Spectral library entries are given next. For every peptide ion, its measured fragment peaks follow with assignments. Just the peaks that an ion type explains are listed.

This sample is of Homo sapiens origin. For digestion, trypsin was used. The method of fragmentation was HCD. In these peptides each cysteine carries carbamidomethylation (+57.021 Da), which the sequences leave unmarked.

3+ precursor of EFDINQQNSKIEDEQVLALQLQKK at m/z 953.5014
[129.101, 41] y_1-H2O
[147.112, 10] y_1
[242.149, 25] LQ internal
[243.108, 12] NQ internal
[249.122, 49] a_2
[259.106, 56] b_2-H2O
[275.206, 26] y_2
[313.185, 13] ALQ internal
[343.161, 10] DIN internal
[358.161, 10] IED internal
[371.166, 9] NQQ internal
[373.134, 13] DEQ internal
[374.133, 80] b_3-H2O
[385.254, 15] y_3-H2O
[386.238, 18] y_3-NH3
[392.143, 65] b_3
[403.265, 22] y_3
[426.267, 21] LALQ internal
[471.309, 11] y_8++
[472.203, 11] DEQV internal
[487.217, 13] b_4-H2O
[516.347, 36] y_4
[576.366, 10] y_10-NH3++
[619.273, 9] b_5
[627.382, 13] y_5-NH3
[644.404, 28] y_5
[729.321, 17] b_6-H2O
[747.331, 10] b_6
[757.488, 53] y_6
[781.359, 9] b_13++
[828.524, 73] y_7
[941.608, 100] y_8
[1040.674, 42] y_9
[1168.741, 15] y_10
[1177.629, 24] y_20++
[1297.792, 17] y_11
[1299.635, 9] b_11-H2O
[1412.817, 16] y_12
[1541.841, 23] y_13
[1654.948, 18] y_14
Probability correct: 99%

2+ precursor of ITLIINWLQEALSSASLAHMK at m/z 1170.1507
[110.072, 16] imm(H)
[129.103, 6] y_1-H2O
[159.092, 7] imm(W)
[187.144, 9] a_2
[197.129, 18] b_2-H2O
[199.181, 13] LI-CO internal
[215.139, 24] b_2
[227.176, 14] LI internal
[228.135, 10] IN internal
[269.107, 7] HM internal
[278.153, 11] y_2
[301.130, 10] NW internal
[310.213, 100] b_3-H2O
[328.224, 64] b_3
[341.218, 8] IIN internal
[413.313, 33] a_4
[414.214, 18] INW internal
[415.213, 32] y_3
[423.297, 14] b_4-H2O
[441.308, 78] b_4
[486.250, 24] y_4
[527.299, 12] IINW internal
[554.393, 15] b_5
[599.339, 8] y_5
[651.409, 11] b_6-NH3
[668.436, 12] b_6
[686.367, 20] y_6
[757.405, 12] y_7
[836.503, 8] b_7-H2O
[837.494, 15] b_7-NH3
[844.436, 20] y_8
[854.515, 24] b_7
[931.469, 47] y_9
[1044.552, 30] y_10
[1115.591, 38] y_11
[1161.635, 15] prec-NH3++
[1244.634, 39] y_12
[1354.684, 8] y_13-H2O
[1355.668, 23] y_13-NH3
[1372.693, 50] y_13
[1485.776, 54] y_14
[1671.858, 29] y_15
[1768.883, 6] y_16-NH3
[1785.900, 48] y_16
[1898.984, 24] y_17
Probability correct: 99%

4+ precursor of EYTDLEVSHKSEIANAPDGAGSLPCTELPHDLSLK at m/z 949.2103
[129.102, 8] y_1-H2O
[130.086, 7] y_1-NH3
[136.075, 8] imm(Y)
[147.112, 7] y_1
[201.123, 6] SL internal
[213.086, 9] PD internal
[230.095, 11] PC-CO internal
[257.124, 6] ANA internal
[258.089, 14] PC internal
[265.117, 42] a_2
[270.106, 15] PDG internal
[275.102, 7] b_2-H2O
[293.111, 15] b_2
[341.145, 14] APDG internal
[347.227, 10] y_3
[376.147, 9] b_3-H2O
[398.163, 10] NAPD internal
[405.225, 12] y_7++
[459.208, 7] TDLE internal
[460.310, 14] y_4
[485.196, 14] PDGAGS internal
[488.177, 14] PCTE internal
[491.174, 17] b_4-H2O
[509.187, 9] b_4
[550.260, 7] PHDLS internal
[575.337, 12] y_5
[601.262, 12] PCTEL internal
[604.263, 8] b_5-H2O
[622.271, 8] b_5
[700.815, 9] b_12-H2O++
[705.354, 52] y_12++
[712.396, 12] y_6
[751.308, 10] b_6
[791.440, 8] y_7-H2O
[809.447, 98] y_7
[885.408, 11] b_16-H2O++
[894.429, 9] b_16++
[922.529, 19] y_8
[1003.985, 14] y_19++
[1004.493, 23] y_19++ M+1
[1028.980, 7] b_19++
[1051.566, 13] y_9
[1127.515, 11] b_22-H2O++
[1152.623, 20] y_10
[1184.565, 8] b_10-H2O
[1312.648, 16] y_11
[1409.700, 100] y_12
[1787.830, 14] b_16
Probability correct: 99%